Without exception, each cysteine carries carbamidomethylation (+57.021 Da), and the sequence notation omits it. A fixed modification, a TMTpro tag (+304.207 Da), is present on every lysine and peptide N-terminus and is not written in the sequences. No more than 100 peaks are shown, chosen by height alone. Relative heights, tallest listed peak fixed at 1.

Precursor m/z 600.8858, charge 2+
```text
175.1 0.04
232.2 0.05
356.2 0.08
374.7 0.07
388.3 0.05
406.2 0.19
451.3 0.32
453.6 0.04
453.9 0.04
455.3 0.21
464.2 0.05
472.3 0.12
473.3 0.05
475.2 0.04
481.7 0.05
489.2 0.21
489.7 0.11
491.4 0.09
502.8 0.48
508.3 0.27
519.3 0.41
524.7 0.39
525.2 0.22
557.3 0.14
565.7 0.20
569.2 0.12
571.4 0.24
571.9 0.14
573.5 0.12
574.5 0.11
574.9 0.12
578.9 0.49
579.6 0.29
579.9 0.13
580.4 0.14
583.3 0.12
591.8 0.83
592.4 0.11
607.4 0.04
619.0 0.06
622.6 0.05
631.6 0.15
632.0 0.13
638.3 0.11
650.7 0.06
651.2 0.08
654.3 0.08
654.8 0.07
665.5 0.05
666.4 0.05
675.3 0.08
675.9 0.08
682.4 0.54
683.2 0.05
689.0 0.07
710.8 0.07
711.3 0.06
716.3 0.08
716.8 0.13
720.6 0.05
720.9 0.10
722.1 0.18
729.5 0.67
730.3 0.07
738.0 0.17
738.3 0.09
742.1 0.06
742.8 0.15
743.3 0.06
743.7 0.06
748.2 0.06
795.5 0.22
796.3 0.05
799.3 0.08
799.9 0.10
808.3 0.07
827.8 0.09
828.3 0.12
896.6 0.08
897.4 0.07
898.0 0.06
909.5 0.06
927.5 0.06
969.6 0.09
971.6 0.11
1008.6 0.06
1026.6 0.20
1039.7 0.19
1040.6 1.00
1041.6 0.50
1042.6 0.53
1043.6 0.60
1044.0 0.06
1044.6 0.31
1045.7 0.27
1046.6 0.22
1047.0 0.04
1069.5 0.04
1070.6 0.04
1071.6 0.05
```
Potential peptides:
- TIPLPTVR: 0.99
PTMs: only the fixed ones
Formula: C49[13C]7H98N12[15N]2O14
Theoretical neutral mass: 1199.7562 Da
Precursor error: +0.7 ppm
Intensity explained: 24%
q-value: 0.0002
Precursor neutral mass: 1199.757 Da
Matched peaks: 175.1 [y1], 406.2 [b1], 455.3 [y4-NH3], 472.3 [y4], 473.3 [y4 13C], 491.4 [a2], 519.3 [b2], 591.8 [precursor-H2O++], 682.4 [y6], 729.5 [b4], 730.3 [b4 13C], 795.5 [y7], 796.3 [y7 13C], 909.5 [b6-H2O], 927.5 [b6], 1008.6 [b7-H2O], 1026.6 [b7]

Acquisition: This one is from Streptomyces formicae. Conditions of this sample: material: whole-cell biomass; medium: SFM agar; time: 5 days growth. Enzyme used for proteolysis: trypsin. Spectra from Orbitrap Eclipse, fragmentation method CID. Expect fragment mass errors of up to 0.5 m/z.